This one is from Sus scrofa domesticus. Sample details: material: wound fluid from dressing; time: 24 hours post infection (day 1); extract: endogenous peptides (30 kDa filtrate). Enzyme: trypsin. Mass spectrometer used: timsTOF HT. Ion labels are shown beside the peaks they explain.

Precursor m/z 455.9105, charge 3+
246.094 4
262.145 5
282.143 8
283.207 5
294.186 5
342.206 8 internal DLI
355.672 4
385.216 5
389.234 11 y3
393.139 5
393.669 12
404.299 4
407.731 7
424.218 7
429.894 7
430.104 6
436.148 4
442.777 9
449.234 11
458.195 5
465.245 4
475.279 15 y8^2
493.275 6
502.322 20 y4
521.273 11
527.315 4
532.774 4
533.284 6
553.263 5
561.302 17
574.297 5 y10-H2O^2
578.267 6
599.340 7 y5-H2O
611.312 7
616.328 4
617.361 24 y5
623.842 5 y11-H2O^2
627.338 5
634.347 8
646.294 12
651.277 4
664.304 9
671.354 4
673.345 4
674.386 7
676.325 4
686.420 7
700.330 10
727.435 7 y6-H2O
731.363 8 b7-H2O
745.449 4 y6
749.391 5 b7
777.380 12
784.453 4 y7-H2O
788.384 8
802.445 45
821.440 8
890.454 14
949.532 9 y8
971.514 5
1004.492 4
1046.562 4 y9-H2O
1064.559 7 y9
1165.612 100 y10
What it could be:
#1 TVTDFGKDLIEK (confidence 99%)
Monoisotopic mass: 1364.7187 Da; Mass error: -6.6 ppm; Share of listed intensity explained: 40%; Backbone bonds with an ion: 7 of 11; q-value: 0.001; From protein: Apolipoprotein A-II (APOA2, A0A4X1VK69); Protein positions: 40-51; Observed mass: 1364.710 Da; Specificity: one end was not made by the enzyme